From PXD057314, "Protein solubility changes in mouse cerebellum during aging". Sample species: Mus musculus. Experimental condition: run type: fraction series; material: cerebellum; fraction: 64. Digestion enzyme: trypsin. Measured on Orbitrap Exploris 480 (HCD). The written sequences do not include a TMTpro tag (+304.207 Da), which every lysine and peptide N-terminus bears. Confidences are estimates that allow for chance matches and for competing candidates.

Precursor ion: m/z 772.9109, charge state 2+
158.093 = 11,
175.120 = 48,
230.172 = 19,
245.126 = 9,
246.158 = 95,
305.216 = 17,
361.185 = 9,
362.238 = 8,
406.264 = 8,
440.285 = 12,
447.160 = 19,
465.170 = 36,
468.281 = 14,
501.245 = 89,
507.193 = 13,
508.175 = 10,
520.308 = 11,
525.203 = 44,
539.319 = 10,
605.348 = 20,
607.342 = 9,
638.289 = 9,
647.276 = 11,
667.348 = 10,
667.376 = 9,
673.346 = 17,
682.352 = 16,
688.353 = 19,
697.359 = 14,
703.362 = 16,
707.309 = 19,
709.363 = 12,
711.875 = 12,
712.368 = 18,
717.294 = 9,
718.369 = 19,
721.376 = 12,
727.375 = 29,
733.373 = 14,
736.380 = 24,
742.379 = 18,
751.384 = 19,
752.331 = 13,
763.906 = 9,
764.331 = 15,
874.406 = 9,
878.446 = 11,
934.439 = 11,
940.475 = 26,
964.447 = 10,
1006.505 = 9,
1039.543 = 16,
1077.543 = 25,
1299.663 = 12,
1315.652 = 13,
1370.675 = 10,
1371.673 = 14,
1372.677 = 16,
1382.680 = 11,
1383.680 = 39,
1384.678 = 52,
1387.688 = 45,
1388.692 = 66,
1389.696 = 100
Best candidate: YAQGSEVLMSR
Assignment confidence: 99%
Other contenders: none in contention
Modified residues: only the fixed ones | Theoretical neutral mass: 1543.7989 Da | Explained intensity: 18% | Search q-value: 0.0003 | Protein match: Xylosyl- and glucuronyltransferase LARGE1 (Large1, Q9Z1M7) | Location: 516-526 | Protein's organism: Mus musculus | Residues whose order the peaks leave open: G4-E6, L8-S10
What each peak is: 158.093 = y1-NH3, 175.120 = y1, 245.126 = y2-NH3, 305.216 = tag ion, 440.285 = a1, 468.281 = b1, 539.319 = b2, 605.348 = y5, 667.376 = b3, 763.906 = parent-H2O^2+, 878.446 = y8, 940.475 = b6, 1006.505 = y9, 1039.543 = b7, 1077.543 = y10